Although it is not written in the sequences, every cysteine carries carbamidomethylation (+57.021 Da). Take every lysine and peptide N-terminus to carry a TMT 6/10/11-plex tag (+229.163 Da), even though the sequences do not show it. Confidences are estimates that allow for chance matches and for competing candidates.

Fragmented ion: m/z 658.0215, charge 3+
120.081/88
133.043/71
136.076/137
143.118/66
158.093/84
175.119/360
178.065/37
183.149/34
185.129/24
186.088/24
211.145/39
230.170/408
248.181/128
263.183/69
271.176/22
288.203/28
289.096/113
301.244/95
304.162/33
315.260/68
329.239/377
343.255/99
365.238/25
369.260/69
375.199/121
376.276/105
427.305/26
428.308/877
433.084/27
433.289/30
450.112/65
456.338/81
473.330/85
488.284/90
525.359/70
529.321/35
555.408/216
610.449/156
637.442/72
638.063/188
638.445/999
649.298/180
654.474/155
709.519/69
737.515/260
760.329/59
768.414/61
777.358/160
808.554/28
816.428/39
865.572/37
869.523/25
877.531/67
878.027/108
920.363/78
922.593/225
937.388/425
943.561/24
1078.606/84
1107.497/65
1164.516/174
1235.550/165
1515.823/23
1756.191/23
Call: VVPLVAGGICQ(deam)CLAER
Match confidence: probable, 85%
PTMs: deamidation on Q11; Error: -2.9 ppm; Intensity explained: 69%; Cleavages seen: 14 of 15; Organism: Homo sapiens
Assignments: immonium C(cam) = 133.043; y1-NH3 = 158.093; y1 = 175.119; int(PL-CO) = 183.149; int(LA) = 185.129; int(AGG) = 186.088; int(PL) = 211.145; tag ion = 230.170; a1 = 301.244; y2 = 304.162; b1 = 329.239; y3 = 375.199; b2 = 428.308; int(CQ(deam)C) = 450.112; y4 = 488.284; b3 = 525.359; a4 = 610.449; b4 = 638.445; a5 = 709.519; b5 = 737.515; y6-NH3 = 760.329; y6 = 777.358; b6 = 808.554; b7 = 865.572; y7-NH3 = 920.363; b8 = 922.593; y7 = 937.388; y9 = 1107.497; y10 = 1164.516; y11 = 1235.550

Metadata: The sample was prepared from Homo sapiens. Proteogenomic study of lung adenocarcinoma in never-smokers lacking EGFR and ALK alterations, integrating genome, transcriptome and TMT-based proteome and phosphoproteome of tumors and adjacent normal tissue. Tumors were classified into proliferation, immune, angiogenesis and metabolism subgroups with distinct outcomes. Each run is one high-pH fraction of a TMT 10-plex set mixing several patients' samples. Sample details: material: lung tissue; clinical group: never-smoker lung adenocarcinoma without EGFR or ALK alteration; extract: tryptic peptides, high-pH reversed-phase fraction, global proteome; fraction: 12. Digestion of the proteins employed trypsin. Acquisition details: instrument Q Exactive, fragmentation HCD.